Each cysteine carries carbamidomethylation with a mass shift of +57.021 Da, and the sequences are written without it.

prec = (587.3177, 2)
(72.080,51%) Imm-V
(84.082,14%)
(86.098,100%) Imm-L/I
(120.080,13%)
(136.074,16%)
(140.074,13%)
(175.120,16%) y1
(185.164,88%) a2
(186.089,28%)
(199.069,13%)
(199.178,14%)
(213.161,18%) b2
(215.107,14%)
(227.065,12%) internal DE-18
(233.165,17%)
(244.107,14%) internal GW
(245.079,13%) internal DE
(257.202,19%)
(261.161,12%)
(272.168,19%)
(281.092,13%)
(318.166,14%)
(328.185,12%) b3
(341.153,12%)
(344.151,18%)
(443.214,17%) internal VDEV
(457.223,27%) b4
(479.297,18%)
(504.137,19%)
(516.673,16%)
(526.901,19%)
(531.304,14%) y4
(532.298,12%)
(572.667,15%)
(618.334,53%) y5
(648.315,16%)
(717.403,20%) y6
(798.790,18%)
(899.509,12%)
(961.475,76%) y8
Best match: LVDEVSGWLR - 99%
Theoretical neutral mass: 1172.6190 Da; Precursor mass error: +1.6 ppm; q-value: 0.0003; Source protein: Putative carboxylesterase 6 (L484_002486, W9RTE1); Protein positions: 7-16; Residues whose order the peaks leave open: L1-V2, G7-L9

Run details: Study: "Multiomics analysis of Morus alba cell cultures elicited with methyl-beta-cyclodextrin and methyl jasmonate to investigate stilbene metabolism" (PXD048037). Taxonomy: Morus alba. The sample: material: suspension culture cells; extract: total protein, phenol extraction, tryptic digest. Peptides were generated by digestion with trypsin. MS instrument: 6550 iFunnel Q-TOF LC/MS | fragmentation: CID.